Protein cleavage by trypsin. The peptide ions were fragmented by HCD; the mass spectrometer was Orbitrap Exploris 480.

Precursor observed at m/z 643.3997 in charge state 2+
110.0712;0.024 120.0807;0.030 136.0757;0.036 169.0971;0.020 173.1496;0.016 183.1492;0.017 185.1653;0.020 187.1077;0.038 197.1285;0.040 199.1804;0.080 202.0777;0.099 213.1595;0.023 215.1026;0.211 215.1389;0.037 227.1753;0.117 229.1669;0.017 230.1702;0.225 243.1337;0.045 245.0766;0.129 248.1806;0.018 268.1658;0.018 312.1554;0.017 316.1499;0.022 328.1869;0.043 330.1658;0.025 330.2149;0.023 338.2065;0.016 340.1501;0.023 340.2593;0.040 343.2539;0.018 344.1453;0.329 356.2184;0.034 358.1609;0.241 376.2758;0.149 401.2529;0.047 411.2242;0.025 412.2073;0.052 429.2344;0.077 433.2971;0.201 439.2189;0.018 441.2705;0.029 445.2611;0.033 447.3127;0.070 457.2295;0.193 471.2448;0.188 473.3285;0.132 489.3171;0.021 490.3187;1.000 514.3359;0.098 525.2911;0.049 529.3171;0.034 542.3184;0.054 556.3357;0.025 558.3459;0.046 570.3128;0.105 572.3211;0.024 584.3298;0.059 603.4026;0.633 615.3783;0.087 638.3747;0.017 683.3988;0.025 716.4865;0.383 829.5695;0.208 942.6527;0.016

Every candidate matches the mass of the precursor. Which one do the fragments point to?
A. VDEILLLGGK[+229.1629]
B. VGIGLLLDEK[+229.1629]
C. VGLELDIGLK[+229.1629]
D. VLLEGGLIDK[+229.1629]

Final answer: A, VDEILLLGGK[+229.1629]. Matches (b and y ions) = 12 for A, 1 for B, 1 for C and 2 for D.

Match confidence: very strong, 99%
Ion assignments: a2 at 187.1077, int. IL-CO at 199.1804, b2 at 215.1026, int. EI-CO at 215.1389, int. IL at 227.1753, whole tag at 230.1702, int. EI at 243.1337, int. DE at 245.0766, a3 at 316.1499, int. EIL-H2O at 338.2065, int. DEI-H2O at 340.1501, int. ILL at 340.2593, b3 at 344.1453, int. EIL at 356.2184, int. DEI at 358.1609, y1 at 376.2758, a4 at 429.2344, y2 at 433.2971, b4-H2O at 439.2189, b4 at 457.2295, int. DEIL at 471.2448, y3 at 490.3187, a5 at 542.3184, b5 at 570.3128, y4 at 603.4026, b6 at 683.3988, y5 at 716.4865, y6 at 829.5695, y7 at 942.6527